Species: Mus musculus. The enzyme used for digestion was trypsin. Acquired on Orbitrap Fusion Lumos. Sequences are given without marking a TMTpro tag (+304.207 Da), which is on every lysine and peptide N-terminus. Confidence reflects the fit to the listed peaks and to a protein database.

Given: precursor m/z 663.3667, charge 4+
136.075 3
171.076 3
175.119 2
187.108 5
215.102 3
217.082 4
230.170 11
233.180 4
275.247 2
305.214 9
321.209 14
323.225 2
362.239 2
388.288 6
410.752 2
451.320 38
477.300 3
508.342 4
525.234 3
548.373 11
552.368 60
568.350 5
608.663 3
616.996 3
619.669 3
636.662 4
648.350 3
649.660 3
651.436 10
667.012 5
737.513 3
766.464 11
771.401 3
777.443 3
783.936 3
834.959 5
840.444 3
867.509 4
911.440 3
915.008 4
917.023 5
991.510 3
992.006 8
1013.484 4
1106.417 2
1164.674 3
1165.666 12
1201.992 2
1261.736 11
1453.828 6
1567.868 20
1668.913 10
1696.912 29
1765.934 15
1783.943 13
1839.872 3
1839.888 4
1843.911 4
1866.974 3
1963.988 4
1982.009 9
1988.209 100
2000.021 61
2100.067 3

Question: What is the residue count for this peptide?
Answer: It contains 15 residues.

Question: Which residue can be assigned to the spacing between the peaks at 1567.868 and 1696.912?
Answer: The spacing of 129.044 matches glutamate (E), whose residue mass is 129.043.

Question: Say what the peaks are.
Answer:
451.320 y1 +K
552.368 y2 +T
651.436 y3 +V
766.464 y4 +D
867.509 y5 +T
737.513 b1 +K
1453.828 b7
1567.868 b8 +N
1696.912 b9 +E
1783.943 b10 +S
2000.021 b12 +TD
840.444 b9-NH3^2
1765.934 b10-H2O
1866.974 b11-H2O
1982.009 b12-H2O
991.510 b12-H2O^2
992.006 b12-NH3^2
1668.913 a9
187.108 internal DV-CO
215.102 internal DV
217.082 internal ES
305.214 intact tag

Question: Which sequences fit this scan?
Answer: KREENTSNESTDVTK
Confidence: 99%
Competing matches: none in contention

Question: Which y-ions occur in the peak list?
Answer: y1, y2, y3, y4 and y5.

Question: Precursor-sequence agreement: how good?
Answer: By calculation the m/z is 663.3671, which means an error of -0.5 ppm.

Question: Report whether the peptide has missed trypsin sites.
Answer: Number missed: 2, directly after K1 and R2.

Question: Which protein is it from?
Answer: Histone acetyltransferase p300 (Ep300, B2RWS6), residues 1527 to 1541.